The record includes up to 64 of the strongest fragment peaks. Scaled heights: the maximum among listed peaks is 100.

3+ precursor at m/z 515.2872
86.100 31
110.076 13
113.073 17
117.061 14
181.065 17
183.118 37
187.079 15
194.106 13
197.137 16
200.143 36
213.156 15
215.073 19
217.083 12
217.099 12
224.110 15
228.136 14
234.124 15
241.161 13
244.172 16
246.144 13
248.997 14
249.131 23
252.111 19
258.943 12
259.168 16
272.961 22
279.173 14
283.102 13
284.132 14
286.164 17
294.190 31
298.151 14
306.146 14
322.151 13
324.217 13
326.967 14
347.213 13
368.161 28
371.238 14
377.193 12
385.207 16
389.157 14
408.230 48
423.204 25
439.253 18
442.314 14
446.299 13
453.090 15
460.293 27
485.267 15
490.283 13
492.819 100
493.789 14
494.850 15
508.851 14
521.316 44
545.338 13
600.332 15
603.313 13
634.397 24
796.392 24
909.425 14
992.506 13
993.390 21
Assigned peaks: 294.19: y2; 408.23: y4; 521.32: y5; 634.40: y6; 234.12: b4^2+; 796.39: b7; 183.12: b2-18; 86.10: imm L/I; 110.08: imm H
Candidates, best first:
1) VTEHTDLNLIGGFK	90%
Modifications: none | Calculated monoisotopic mass: 1542.8042 Da | Error: +23.0 ppm | Share of listed intensity explained: 22% | Backbone bonds with an ion: 6 of 13 | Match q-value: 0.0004

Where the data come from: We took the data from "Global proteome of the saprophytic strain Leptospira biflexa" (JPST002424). Sample conditions: organism: Leptospira biflexa; strain: serovar Patoc strain Patoc 1 (Paris); fraction: gel section 9. For digestion, trypsin was used. For these measurements the instrument was Q Exactive.